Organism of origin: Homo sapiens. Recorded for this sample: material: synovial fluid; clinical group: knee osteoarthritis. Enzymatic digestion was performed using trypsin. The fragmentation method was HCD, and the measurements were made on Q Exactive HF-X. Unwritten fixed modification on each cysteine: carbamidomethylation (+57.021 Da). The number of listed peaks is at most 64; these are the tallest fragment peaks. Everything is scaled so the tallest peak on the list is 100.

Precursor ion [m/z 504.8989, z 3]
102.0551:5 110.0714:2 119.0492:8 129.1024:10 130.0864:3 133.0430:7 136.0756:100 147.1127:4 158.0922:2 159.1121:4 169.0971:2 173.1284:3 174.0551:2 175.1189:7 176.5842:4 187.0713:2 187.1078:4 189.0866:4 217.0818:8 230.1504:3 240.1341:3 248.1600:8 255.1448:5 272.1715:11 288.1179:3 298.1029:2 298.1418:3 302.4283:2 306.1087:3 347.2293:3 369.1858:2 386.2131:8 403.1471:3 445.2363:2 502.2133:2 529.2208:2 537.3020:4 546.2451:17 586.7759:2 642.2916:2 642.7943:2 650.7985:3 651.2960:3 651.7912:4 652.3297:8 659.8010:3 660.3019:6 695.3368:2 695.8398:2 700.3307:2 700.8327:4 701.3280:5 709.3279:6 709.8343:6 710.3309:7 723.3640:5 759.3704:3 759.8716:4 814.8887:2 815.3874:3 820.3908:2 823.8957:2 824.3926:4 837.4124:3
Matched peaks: y(1)-H2O at 129.1024, y(2) at 248.1600, y(5) at 652.3297, y(6) at 723.3640, E immonium at 102.0551, a(2) at 159.1121, y(4) at 537.3020, b(2) at 187.1078, y(1) at 147.1127, y(7) at 837.4124, y(1)-NH3 at 130.0864, y(3) at 347.2293, y(2)-H2O at 230.1504, b(3)-H2O at 298.1418, y(7)-NH3 at 820.3908, b(5) at 502.2133, b(2)-H2O at 169.0971
Peptide: VSEADSSNADW(kyn)VTK [90%]
PTMs: oxidation to kynurenine on W11; Theoretical neutral mass: 1511.6740 Da; Precursor mass error: +0.6 ppm; From protein: Complement factor B (CFB, P00751); Taxon: Homo sapiens